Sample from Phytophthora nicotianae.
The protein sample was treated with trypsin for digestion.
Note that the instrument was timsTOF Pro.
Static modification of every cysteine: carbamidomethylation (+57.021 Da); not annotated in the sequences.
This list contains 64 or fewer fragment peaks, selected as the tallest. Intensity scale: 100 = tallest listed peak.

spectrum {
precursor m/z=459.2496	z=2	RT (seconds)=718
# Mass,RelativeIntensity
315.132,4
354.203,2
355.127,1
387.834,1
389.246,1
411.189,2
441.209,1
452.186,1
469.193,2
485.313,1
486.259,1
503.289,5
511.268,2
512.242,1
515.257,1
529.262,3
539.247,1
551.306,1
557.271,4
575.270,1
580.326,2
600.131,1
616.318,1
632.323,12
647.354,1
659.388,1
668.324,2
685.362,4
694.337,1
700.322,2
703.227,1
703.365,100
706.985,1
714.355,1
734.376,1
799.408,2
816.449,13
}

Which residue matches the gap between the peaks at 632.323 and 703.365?
The distance between the peaks is 71.042, which fits the residue mass of alanine (A), 71.037.

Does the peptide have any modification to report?
No, none.

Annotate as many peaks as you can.
315.132 is internal AEN; 389.246 is y3; 486.259 is y4-NH3; 503.289 is y4; 512.242 is b5-NH3; 529.262 is b5; 632.323 is y5; 685.362 is y6-H2O; 703.365 is y6; 799.408 is y7-NH3; 816.449 is y7

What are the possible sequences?
TLAENLEK
Chance of being right: 99%

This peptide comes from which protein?
dihydroxy-acid dehydratase (AM587_10011748, A0A0W8C0M5), residues 386 to 393; number of other genes with the same peptide: 4.

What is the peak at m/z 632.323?
What appears at m/z 632.323 is y5, namely the last 5 residues (ENLEK), charge 1+.

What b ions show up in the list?
b5.

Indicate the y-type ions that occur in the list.
y3, y4, y5, y6 and y7.